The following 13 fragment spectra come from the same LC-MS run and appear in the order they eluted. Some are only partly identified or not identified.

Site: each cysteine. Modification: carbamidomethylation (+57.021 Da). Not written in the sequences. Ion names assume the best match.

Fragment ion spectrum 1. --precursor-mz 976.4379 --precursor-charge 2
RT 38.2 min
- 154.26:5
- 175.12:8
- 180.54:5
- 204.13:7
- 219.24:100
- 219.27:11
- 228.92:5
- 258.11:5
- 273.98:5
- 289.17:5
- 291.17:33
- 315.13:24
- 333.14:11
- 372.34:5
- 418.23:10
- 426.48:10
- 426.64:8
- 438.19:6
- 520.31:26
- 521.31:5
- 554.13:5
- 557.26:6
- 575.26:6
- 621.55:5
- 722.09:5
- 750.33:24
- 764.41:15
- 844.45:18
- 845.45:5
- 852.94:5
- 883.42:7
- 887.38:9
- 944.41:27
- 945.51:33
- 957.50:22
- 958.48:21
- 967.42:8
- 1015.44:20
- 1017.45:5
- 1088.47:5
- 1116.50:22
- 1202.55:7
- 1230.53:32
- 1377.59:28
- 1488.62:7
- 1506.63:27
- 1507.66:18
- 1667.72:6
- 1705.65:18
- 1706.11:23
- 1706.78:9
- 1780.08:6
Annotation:
204.13: y2 +GK
291.17: y3 +S
750.33: y7
887.38: y8 +H
944.41: y9 +G
1015.44: y10 +A
1116.50: y11 +T
1230.53: y12 +N
1377.59: y13 +F
1506.63: y14 +E
333.14: b4
575.26: b6 +IE
1202.55: b12
1488.62: y14-18
258.11: b3-18
315.13: b4-18
557.26: b6-18
967.42: precursor-18^2
Proposed peptides: {"TSSGIEFNTAGHSNQ(+0.98)ESGK": 0.50, "TSSGIEFNTAGHSN(+0.98)QESGK": 0.45}
These differ only in where the modification sits.
Source protein: Voltage-dependent anion-selective channel (porin, Q94920)
Species: Drosophila melanogaster

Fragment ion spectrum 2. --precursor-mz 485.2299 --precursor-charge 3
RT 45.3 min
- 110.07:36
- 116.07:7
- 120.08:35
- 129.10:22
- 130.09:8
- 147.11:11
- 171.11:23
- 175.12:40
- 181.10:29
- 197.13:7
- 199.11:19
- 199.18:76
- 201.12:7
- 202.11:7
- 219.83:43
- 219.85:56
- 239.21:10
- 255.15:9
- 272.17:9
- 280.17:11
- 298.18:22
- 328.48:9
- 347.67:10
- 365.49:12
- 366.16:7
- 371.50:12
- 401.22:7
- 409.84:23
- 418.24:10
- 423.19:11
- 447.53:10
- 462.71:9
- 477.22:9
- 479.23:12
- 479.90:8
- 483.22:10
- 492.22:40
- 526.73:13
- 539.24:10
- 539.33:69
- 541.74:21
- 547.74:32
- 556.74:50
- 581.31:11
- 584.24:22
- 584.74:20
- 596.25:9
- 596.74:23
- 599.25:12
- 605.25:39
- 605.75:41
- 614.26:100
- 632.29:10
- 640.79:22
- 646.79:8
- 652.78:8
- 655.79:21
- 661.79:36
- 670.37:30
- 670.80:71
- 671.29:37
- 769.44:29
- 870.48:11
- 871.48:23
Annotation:
175.12: y1 +R
418.24: y4 +SVG
581.31: y5 +Y
556.74: y9^2
371.50: y9^3
614.26: y10^2 +D
409.84: y10^3
670.80: y11^2 +L
447.53: y11^3
547.74: y9-18^2
605.25: y10-18^2
605.75: y10-17^2
661.79: y11-18^2
199.18: a2
479.23: precursor-18^3
110.07: immonium H
Proposed peptides: {"LLDEHQVYSVGR, carrying a calcium ion in place of two protons (+37.947 Da) at an undetermined site": 0.90}
Source protein: Fat-body protein 1 (Fbp1, Q04691)
Species: Drosophila melanogaster

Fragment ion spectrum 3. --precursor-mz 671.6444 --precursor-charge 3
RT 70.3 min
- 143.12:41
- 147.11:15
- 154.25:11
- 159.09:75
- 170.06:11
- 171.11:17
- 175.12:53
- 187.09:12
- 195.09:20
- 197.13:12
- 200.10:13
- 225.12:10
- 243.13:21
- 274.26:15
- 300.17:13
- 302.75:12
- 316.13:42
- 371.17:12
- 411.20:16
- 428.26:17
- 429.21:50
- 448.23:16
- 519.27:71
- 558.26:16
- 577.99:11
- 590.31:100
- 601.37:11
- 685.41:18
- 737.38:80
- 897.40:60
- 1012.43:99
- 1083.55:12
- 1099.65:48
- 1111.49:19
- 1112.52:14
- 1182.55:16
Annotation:
175.12: y1 +R
448.23: y3 +CL
519.27: y4 +A
590.31: y5 +A
737.38: y6 +F
897.40: y7 +C
1012.43: y8 +D
1111.49: y9 +V
171.11: b2 +GI
143.12: a2
200.10: internal-QA
Proposed peptides: {"GIQCATQAAVDCFAACLR as its M+1 isotope": 0.99}
Modifications: only the fixed ones
Theoretical neutral mass: 2010.9074 Da
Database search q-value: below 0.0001
Source protein: GH26015p (Dmel\CG8888, Q7K3N4)
Species: Drosophila melanogaster

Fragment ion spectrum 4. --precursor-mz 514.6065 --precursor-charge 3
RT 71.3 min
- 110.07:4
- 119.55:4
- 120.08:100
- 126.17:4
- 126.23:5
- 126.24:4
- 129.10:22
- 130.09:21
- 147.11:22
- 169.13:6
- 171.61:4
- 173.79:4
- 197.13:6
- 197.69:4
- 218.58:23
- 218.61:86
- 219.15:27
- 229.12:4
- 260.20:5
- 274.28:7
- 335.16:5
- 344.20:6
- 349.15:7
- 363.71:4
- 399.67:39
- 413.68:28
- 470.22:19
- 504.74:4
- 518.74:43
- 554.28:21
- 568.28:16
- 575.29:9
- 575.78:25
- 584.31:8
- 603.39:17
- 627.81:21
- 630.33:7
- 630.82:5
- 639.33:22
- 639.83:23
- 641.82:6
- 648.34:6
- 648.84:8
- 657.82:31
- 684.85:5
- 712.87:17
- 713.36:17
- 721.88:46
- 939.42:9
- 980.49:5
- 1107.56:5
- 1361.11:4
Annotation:
147.11: y1 +K
260.20: y2 +L
603.39: y5 +PVF
584.31: y10^2
648.34: y11^2 +Q
721.88: y12^2 +F
939.42: b8
129.10: y1-18
130.09: y1-17
980.49: y8-17
639.33: y11-18^2
639.83: y11-17^2
712.87: y12-18^2
713.36: y12-17^2
219.15: a2
169.13: internal-PV-28
197.13: internal-PV
344.20: internal-PVF
120.08: immonium F
648.84: y11^2+i
Proposed peptides: {"VFQAVNELPVFLK with a calcium ion in place of two protons (+37.947 Da); the site is not settled": 0.90}
Source protein: Cytochrome c oxidase subunit 7A-like 2, isoform A (COX7AL2, Q6IHY5)
Species: Drosophila melanogaster

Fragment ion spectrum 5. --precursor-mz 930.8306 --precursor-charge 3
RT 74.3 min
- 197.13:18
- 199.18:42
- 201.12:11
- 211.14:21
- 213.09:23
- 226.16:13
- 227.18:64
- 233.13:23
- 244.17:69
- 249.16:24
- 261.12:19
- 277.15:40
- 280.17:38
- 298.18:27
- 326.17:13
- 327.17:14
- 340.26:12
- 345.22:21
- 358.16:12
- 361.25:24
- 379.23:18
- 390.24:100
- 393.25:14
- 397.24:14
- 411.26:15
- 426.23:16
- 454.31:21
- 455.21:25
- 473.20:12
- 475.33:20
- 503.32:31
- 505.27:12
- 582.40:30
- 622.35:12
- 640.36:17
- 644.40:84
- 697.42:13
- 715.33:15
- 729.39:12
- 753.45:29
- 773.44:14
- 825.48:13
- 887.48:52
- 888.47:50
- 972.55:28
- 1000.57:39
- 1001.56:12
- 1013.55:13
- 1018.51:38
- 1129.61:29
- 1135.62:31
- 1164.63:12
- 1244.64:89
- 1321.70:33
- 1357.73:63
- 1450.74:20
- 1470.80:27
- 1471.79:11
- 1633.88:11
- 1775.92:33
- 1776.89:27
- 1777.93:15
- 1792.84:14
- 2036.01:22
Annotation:
244.17: y2 +PK
454.31: y4 +PI
582.40: y5 +K
697.42: y6 +D
825.48: y7 +Q
972.55: y8 +F
1135.62: y9 +Y
1321.70: y10 +W
1450.74: y11 +E
1775.92: y14 +PDL
888.47: y14^2
2036.01: y16 +PY
1018.51: y16^2
211.14: b2 +IP
411.26: b4 +VT
753.45: b8
1013.55: b10 +PY
226.16: y2-18
393.25: b4-18
280.17: internal-PVT-18
298.18: internal-PVT
326.17: internal-PDL
358.16: internal-DLE
397.24: internal-PVTV
455.21: internal-PDLE
473.20: internal-PYPD
715.33: internal-PYPDLE
Proposed peptides: {"IPVTVSGVPYPDLEWYFQDKPIPK as its M+2 isotope": 0.99}
Modifications: none
Theoretical neutral mass: 2787.4524 Da
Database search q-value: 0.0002
Source protein: Protein Obscurin (Obsc, A8DYP0)
Species: Drosophila melanogaster

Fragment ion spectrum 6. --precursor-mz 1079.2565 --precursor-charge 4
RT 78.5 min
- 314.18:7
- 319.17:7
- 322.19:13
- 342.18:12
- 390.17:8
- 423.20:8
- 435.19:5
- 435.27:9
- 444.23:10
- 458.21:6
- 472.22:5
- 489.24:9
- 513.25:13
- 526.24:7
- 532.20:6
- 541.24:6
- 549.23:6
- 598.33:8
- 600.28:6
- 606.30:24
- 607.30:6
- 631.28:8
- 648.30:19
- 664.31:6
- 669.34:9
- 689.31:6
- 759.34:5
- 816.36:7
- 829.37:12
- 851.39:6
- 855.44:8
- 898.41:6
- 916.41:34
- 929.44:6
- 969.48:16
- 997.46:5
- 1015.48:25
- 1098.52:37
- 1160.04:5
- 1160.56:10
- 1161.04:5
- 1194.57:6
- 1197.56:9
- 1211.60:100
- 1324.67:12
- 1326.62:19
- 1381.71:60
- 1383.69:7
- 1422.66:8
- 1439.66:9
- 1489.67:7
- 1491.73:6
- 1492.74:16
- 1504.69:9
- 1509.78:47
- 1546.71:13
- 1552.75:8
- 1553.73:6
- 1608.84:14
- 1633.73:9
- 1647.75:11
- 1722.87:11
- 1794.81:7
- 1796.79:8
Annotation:
319.17: y3 +GSR
513.25: y5 +GH
669.34: y7 +GV
829.37: y8 +C
916.41: y9 +S
1015.48: y10 +V
1211.60: y12 +PV
606.30: y12^2
1326.62: y13 +D
1489.67: y14 +Y
1546.71: y15 +G
1647.75: y16 +T
1794.81: y17 +F
997.46: y19^2 +AQ
1160.04: y22^2 +PEV
1422.66: y26^2
1553.73: y28^2 +VY
342.18: b4
489.24: b5 +F
1194.57: y12-17
472.22: b5-17
600.28: b6-17
314.18: a4
423.20: internal-FQF
458.21: internal-FFY
526.24: internal-PYHQ
Proposed peptides: {"GGQVFQFFYMVYPYHQPEVAQFTGYDPVVSCGVGHGSR as its M+3 isotope": 0.90}
Modifications: only the fixed ones
Theoretical neutral mass: 4309.9779 Da
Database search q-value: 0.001
Source protein: Larval serum protein 2 (Lsp2, Q24388)
Species: Drosophila melanogaster

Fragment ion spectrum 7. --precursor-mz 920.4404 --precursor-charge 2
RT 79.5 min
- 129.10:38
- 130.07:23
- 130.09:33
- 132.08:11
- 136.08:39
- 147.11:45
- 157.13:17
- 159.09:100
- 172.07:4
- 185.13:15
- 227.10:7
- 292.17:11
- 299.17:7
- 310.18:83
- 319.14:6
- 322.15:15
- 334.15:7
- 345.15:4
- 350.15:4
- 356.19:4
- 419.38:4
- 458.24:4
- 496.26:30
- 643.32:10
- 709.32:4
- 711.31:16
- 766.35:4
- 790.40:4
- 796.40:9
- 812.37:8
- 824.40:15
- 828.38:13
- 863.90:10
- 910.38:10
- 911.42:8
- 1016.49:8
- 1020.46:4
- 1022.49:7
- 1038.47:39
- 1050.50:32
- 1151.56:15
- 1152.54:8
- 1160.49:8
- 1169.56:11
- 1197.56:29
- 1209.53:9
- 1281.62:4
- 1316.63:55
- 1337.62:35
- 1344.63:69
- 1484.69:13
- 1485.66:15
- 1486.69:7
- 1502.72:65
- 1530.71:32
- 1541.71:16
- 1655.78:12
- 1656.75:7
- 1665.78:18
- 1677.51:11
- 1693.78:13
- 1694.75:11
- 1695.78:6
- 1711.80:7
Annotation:
147.11: y1 +K
310.18: y2 +Y
496.26: y3 +W
643.32: y4 +F
790.40: y5 +F
1016.49: y7 +PE
1337.62: y10 +GE(+21.98)I
1484.69: y11 +F
1541.71: y12 +G
828.38: y13^2 +N
863.90: y14^2 +A
185.13: b2 +LA
299.17: b3 +N
356.19: b4 +G
711.31: b7 +FGE(+21.98)
824.40: b8 +I
1050.50: b10 +PE
1197.56: b11 +F
1344.63: b12 +F
1530.71: b13 +W
1693.78: b14 +Y
129.10: y1-18
130.09: y1-17
292.17: y2-18
157.13: a2
796.40: a8
1022.49: a10
1169.56: a11
1316.63: a12
1502.72: a13
1665.78: a14
172.07: internal-NG
227.10: internal-PE
319.14: internal-NGF
334.15: internal-FW
136.08: immonium Y
159.09: immonium W
Proposed peptides: {"LANGFGEIPEFFWYK + a sodium ion in place of a proton (+21.982 Da) (site open)": 0.90}
Source protein: Larval serum protein 1 gamma chain (Lsp1gamma, P11997)
Species: Drosophila melanogaster

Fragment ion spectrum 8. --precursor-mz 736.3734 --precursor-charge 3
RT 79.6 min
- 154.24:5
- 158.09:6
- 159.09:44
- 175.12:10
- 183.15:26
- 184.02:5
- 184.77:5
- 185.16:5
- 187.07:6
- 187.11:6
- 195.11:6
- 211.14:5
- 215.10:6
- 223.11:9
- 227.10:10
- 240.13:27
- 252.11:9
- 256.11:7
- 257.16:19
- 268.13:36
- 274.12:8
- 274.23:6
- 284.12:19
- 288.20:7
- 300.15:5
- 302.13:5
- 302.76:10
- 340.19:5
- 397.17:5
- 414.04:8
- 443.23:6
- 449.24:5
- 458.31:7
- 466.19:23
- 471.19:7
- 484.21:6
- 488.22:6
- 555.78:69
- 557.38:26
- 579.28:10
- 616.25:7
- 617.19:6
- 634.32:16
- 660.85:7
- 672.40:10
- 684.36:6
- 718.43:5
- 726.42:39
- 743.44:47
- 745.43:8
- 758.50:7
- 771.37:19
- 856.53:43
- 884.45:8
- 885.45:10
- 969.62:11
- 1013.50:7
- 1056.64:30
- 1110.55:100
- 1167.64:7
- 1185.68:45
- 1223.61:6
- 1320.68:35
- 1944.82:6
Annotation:
175.12: y1 +R
634.32: y4 +WSW
771.37: y5 +H
884.45: y6 +L
1013.50: y7 +E
1110.55: y8 +P
555.78: y8^2
1223.61: y9 +I
1320.68: y10 +P
660.85: y10^2
274.12: b2 +WS
488.22: b4 +VD
158.09: y1-17
256.11: b2-18
284.12: internal-GEP
300.15: internal-LGE
340.19: internal-EPI
159.09: immonium W
885.45: y6+i
Proposed peptides: {"WSVDVLGEPIPELHWSWR as its M+1 isotope": 0.99}
Modifications: none
Theoretical neutral mass: 2205.1007 Da
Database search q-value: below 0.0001

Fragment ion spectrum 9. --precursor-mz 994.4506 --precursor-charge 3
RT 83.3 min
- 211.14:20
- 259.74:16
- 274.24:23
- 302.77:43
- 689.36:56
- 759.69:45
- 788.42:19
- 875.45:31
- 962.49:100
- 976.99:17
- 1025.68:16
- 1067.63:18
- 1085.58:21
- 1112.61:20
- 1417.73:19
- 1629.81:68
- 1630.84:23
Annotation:
689.36: y6
788.42: y7 +V
875.45: y8 +S
962.49: y9 +S
Proposed peptides: {"QEDSGTFNDATSFMLM(+15.99)NLSSVADLNTR as its M+1 isotope": 0.40, "QEDSGTFNDATSFM(+15.99)LMNLSSVADLNTR as its M+1 isotope": 0.15}
These differ only in where the modification sits.

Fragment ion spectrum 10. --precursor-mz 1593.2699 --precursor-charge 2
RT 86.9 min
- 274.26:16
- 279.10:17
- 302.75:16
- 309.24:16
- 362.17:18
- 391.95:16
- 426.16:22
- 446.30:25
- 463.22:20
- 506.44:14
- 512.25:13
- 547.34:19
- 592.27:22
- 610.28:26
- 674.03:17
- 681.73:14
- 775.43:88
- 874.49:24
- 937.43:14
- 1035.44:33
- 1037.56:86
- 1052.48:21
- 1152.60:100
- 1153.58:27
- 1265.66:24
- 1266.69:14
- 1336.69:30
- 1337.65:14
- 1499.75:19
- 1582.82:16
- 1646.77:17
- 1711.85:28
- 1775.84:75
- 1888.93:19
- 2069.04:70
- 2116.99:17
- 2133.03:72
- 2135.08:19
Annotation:
446.30: y4
547.34: y5 +T
775.43: y7 +NN
874.49: y8 +V
1037.56: y9 +Y
1152.60: y10 +D
1265.66: y11 +I
1336.69: y12 +A
1499.75: y13 +Y
1775.84: y15 +EM(+15.99)
1888.93: y16 +I
2133.03: y18 +PF
463.22: b4
610.28: b5 +F
1052.48: b9
1711.85: y15-64
592.27: b5-18
1035.44: b9-17
279.10: internal-YD
426.16: internal-YDF
Proposed peptides: {"ALYDFVDNNPFIEM(+15.99)YAIDYVNNTSIVK as its M+1 isotope": 0.99}
Modifications: oxidation on M14
Theoretical neutral mass: 3183.5111 Da
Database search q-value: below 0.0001
Source protein: GM14349p (anon-WO0153538.36, Q9VAC1)
Species: Drosophila melanogaster

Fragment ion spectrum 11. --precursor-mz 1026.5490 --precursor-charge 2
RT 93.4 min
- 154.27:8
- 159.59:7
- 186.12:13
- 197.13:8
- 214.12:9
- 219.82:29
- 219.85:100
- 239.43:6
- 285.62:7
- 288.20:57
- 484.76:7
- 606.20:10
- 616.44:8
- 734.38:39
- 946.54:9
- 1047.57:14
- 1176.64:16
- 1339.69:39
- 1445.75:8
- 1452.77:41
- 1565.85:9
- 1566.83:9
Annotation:
288.20: y2 +IR
734.38: y6
946.54: y8 +VL
1047.57: y9 +T
1176.64: y10 +E
1339.69: y11 +Y
1452.77: y12 +L
1565.85: y13 +I
214.12: b2 +NV
186.12: a2
Proposed peptides: {"NVGNTILYETVLSIMDIR as its M+1 isotope": 0.98}
Modifications: none
Theoretical neutral mass: 2050.0769 Da
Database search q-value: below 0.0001
Source protein: AP-1 complex subunit gamma (AP-1gamma, Q7KVR8)
Species: Drosophila melanogaster

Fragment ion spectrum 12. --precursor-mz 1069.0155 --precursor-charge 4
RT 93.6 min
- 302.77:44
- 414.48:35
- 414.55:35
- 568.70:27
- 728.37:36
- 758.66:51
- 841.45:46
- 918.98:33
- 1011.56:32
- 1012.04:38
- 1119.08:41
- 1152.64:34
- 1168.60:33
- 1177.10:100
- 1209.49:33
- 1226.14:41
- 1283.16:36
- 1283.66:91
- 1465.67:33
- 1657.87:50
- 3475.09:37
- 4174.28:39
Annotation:
728.37: y6
841.45: y7 +L
918.98: y16^2
1119.08: y20^2
1226.14: y22^2 +VD
1283.16: y23^2 +N
1209.49: b12-17
1283.66: y23^2+i
Proposed peptides: {"GIGEGFSGDYNEYFGLNVDTDALNYLGLANHLLHTIDSR as its M+2 isotope": 0.50, "GIGEGFSGDYN(+0.98)EYFGLNVDTDALNYLGLANHLLHTIDSR as its M+1 isotope": 0.05}
The extra dalton could be deamidation or an isotope peak.

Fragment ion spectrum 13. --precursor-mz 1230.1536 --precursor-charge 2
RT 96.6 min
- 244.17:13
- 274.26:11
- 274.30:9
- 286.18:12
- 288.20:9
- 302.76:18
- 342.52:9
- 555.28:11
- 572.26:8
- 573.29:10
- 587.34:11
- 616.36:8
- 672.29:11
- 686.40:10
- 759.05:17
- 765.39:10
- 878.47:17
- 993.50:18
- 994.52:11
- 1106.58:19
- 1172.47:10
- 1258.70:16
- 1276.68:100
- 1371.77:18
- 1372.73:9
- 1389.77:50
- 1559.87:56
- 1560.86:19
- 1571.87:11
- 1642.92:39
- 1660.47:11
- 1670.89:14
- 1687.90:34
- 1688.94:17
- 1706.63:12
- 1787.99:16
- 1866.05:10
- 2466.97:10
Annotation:
288.20: y2 +IR
765.39: y6
878.47: y7 +I
993.50: y8 +D
1106.58: y9 +L
1276.68: y11 +GI
1389.77: y12 +L
1559.87: y14 +GL
672.29: b7
1371.77: y12-18
1372.73: y12-17
1670.89: y15-17
Proposed peptides: {"GAADEDLVQGLLGILDINAYEIR as its M+1 isotope": 0.85}
Modifications: none
Theoretical neutral mass: 2457.2751 Da
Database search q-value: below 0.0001
Source protein: SET and MYND domain containing, arthropod-specific, member 6 (SmydA-6, A1ZAP0)
Species: Drosophila melanogaster

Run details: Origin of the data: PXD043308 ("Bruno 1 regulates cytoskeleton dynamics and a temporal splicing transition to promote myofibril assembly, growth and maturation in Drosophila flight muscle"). Organism of origin: Drosophila melanogaster. Dissected flight muscle (30 flies per sample) processed with iST kit (trypsin); peptides separated on 25 cm C18 nanoLC column, 100 min gradient; Q Exactive HF, data-dependent top-10 acquisition, label-free. Recorded for this sample: material: flight muscle. enzyme=trypsin. Measured on Q Exactive HF (HCD).